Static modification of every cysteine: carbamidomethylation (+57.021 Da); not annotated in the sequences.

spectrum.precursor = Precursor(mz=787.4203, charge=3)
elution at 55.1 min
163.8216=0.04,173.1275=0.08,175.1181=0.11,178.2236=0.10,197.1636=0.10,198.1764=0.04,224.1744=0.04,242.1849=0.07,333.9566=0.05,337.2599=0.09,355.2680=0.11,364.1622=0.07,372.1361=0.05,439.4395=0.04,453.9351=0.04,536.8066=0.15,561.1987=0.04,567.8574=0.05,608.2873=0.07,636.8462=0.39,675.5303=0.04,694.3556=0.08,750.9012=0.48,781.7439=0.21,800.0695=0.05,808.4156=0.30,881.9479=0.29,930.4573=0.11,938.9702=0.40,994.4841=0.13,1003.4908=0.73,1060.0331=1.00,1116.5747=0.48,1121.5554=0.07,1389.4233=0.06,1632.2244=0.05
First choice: KLIENFDIDAEAESLREVIR
Posterior probability: 0.99
Modified residues: none; Molecular formula: C103H170N28O35; Calculated mass: 2359.2383 Da; Cleavages seen: 11 of 19; Measured neutral mass: 2359.239 Da
Annotation:
y1 175.1181
y9++ 536.8066
y11++ 636.8462
y12++ 694.3556
y13++ 750.9012
y14++ 808.4156
y15++ 881.9479
y16++ 938.9702
y17++ 1003.4908
y18++ 1060.0331
y19++ 1116.5747
b2 242.1849
b3 355.2680
y16-NH3++ 930.4573
y17-H2O++ 994.4841
b2-H2O 224.1744
b3-H2O 337.2599
parent-NH3+++ 781.7439

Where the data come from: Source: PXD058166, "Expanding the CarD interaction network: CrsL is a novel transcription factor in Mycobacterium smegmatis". Taxonomy: Mycolicibacterium smegmatis. Sample details: material: cells; genotype: CarD-FLAG; treatment: anhydrotetracycline induction; dose: 1 ng/mL anhydrotetracycline; time: exponential phase (6 h); medium: Middlebrook 7H9 with 0.2% glycerol and 0.05% Tween 80; extract: anti-FLAG immunoprecipitation eluate. enzyme=trypsin. Recorded with HCD fragmentation (instrument: Orbitrap Fusion Lumos).